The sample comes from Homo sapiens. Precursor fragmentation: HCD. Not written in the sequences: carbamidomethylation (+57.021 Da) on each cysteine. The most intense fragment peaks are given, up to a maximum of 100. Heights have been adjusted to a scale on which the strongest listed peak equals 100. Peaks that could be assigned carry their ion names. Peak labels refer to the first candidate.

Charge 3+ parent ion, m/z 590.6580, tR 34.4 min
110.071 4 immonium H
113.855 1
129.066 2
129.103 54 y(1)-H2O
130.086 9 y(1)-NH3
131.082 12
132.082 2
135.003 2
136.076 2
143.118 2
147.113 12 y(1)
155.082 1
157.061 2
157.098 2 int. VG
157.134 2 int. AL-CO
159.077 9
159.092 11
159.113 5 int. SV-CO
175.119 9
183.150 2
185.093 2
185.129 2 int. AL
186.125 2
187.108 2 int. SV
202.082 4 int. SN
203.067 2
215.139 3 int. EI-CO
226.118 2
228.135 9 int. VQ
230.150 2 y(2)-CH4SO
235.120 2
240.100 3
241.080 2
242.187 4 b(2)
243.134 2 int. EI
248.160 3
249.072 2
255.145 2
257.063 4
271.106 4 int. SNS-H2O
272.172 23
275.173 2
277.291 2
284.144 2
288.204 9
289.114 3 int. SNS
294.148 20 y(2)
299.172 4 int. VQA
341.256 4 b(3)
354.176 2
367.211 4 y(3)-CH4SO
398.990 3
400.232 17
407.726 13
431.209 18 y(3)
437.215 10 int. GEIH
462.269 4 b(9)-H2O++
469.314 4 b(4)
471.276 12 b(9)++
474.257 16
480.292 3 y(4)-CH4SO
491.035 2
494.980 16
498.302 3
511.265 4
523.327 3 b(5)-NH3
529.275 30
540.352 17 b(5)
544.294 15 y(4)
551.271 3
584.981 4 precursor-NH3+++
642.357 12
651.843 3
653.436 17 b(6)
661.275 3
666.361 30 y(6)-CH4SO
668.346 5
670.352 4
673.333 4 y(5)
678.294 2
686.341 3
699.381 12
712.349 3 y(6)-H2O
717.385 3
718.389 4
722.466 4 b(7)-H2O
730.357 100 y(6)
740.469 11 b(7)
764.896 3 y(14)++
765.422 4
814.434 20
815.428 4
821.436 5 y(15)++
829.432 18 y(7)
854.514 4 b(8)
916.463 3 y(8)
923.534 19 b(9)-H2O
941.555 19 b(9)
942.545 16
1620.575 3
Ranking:
#1 KIVQALSNSVGEIHM[Oxidation]K: 99%
Modified residues: oxidation on M15; Monoisotopic mass: 1768.9506 Da; Precursor error: +0.9 ppm; From protein: Amyloid-beta A4 precursor protein-binding family A member 2 (APBA2, Q99767); Residues: 715-730; Taxon: Homo sapiens; Neutral mass: 1768.952 Da; Residues whose order the peaks leave open: none